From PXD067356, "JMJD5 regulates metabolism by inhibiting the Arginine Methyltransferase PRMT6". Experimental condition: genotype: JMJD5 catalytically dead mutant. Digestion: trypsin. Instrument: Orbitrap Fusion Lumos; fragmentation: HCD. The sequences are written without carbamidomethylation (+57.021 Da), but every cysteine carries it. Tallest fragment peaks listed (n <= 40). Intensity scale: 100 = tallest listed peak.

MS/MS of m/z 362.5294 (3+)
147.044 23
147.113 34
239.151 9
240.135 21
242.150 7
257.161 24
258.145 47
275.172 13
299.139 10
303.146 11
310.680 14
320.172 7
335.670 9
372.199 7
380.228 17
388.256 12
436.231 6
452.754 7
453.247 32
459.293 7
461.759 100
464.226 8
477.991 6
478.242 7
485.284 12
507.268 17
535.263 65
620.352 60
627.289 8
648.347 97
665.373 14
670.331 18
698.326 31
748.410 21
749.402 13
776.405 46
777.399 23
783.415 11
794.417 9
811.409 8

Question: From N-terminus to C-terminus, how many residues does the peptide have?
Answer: The peptide has 9 residues.

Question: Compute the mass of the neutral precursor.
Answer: Take the m/z, subtract 1.00728, multiply what remains by 3, and you get 1084.566 Da.

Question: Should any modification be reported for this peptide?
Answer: Negative.

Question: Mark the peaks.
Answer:
147.113  y(1)
275.172  y(2)
388.256  y(3)
459.293  y(4)
380.228  y(7)^2
461.759  y(8)^2
627.289  b(5)
698.326  b(6)
811.409  b(7)
257.161  y(2)-H2O
258.145  y(2)-NH3
452.754  y(8)-H2O^2
453.247  y(8)-NH3^2
299.139  a(2)
670.331  a(6)
783.415  a(7)
372.199  int. RGSA
464.226  int. YRGS

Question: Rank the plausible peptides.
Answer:
1. YYRGSALQK, 99%

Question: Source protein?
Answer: RNA-binding protein 25 (RBM25, P49756, Homo sapiens), residues 512 to 520; number of other genes with the same peptide: 1.

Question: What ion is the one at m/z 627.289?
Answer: m/z 627.289 is identified as b(5), representing the first 5 residues (YYRGS), charge 1+.

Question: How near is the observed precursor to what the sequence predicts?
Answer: Calculated m/z: 362.5295; error: -0.2 ppm.